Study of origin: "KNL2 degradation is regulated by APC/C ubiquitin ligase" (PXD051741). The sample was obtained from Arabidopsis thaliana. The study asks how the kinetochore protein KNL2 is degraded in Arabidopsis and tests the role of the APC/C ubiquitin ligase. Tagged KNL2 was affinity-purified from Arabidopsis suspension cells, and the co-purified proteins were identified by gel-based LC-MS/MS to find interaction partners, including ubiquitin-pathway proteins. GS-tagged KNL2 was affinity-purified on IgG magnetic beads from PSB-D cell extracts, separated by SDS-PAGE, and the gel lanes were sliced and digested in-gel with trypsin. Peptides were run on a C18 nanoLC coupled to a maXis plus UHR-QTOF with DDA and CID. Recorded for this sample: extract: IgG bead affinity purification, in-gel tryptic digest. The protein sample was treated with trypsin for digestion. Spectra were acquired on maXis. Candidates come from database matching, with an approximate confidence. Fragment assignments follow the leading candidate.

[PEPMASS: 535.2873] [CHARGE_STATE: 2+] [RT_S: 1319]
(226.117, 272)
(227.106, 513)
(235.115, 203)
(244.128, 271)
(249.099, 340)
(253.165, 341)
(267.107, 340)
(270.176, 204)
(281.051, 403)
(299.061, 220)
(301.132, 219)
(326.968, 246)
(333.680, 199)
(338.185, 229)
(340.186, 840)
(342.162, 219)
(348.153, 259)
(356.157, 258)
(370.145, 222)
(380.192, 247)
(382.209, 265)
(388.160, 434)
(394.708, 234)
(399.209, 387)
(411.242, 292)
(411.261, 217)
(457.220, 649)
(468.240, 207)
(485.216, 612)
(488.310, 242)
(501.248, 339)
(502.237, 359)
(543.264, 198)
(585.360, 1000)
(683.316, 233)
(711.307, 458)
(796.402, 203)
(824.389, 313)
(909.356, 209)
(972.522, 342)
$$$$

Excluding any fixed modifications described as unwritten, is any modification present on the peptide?
Nope.

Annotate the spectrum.
- 488.310: y4
- 585.360: y5 +P
- 972.522: y8 +SYH
- 348.153: b3 +PSY
- 485.216: b4 +H
- 711.307: b6 +PE
- 356.157: b6++
- 824.389: b7 +L
- 457.220: a4
- 683.316: a6
- 796.402: a7
- 340.186: internal PEL
- 388.160: internal SYH

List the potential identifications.
PSYHPELVK (high)